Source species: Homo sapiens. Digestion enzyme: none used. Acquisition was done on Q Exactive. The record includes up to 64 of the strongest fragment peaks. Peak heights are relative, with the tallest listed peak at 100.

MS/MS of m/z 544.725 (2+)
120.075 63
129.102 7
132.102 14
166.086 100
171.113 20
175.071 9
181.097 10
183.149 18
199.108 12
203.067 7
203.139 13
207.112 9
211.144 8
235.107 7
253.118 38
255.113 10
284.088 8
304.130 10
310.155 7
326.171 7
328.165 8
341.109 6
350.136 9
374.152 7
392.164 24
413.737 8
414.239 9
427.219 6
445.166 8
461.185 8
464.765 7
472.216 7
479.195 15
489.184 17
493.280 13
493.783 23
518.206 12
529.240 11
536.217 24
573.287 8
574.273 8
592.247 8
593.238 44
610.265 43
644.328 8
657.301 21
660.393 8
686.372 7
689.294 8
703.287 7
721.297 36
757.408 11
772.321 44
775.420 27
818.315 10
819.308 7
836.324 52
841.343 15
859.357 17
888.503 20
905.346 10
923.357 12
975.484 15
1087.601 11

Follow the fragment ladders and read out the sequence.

Neutral mass 1087.435 Da (precursor m/z 544.725, 2+).

b ladder, read from the N-terminal end, beginning with a proton (1.007):
b 392.164: +391.157 = a gap that this step does not resolve
b 479.195: +87.031 = S
b 536.217: +57.022 = G
b 593.238: +57.021 = G
b 721.297: +128.059 = Q
b 836.324: +115.027 = D
b 923.357: +87.033 = S
End of the b ladder to MH+ - H2O: 147.08 = F

That gives <gap 391.157>SGGQDSF; these steps do not settle the rest.

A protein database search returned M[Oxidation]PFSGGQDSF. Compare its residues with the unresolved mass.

391.157 Da is M[Oxidation]PF, whose residues add up to 391.157.
Calculated mass 1087.428 Da; observed 1087.435 Da.

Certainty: 0.95
Marked peaks:
| m/z | ion |
|---|---|
| 166.086 | y1 |
| 175.071 | internal-DS-28 |
| 181.097 | b2-64 |
| 203.067 | internal-DS |
| 235.107 | y2-18 |
| 253.118 | y2 |
| 328.165 | b3-64 |
| 350.136 | y3-18 |
| 374.152 | b3-18 |
| 392.164 | b3 |
| 461.185 | b4-18 |
| 472.216 | b5-64 |
| 479.195 | b4 |
| 518.206 | b5-18 |
| 529.240 | b6-64 |
| 536.217 | b5 |
| 593.238 | b6 |
| 657.301 | b7-64 |
| 703.287 | b7-18 |
| 721.297 | b7 |
| 772.321 | b8-64 |
| 818.315 | b8-18 |
| 836.324 | b8 |
| 859.357 | b9-64 |
| 905.346 | b9-18 |
| 923.357 | b9 |
Looks chimeric with: TPLDEKSLAL/2 at m/z 543.81, with y1 132.102, b2 199.108, y2 203.139, b4 427.219, y6 660.393, y7 775.420, y8 888.503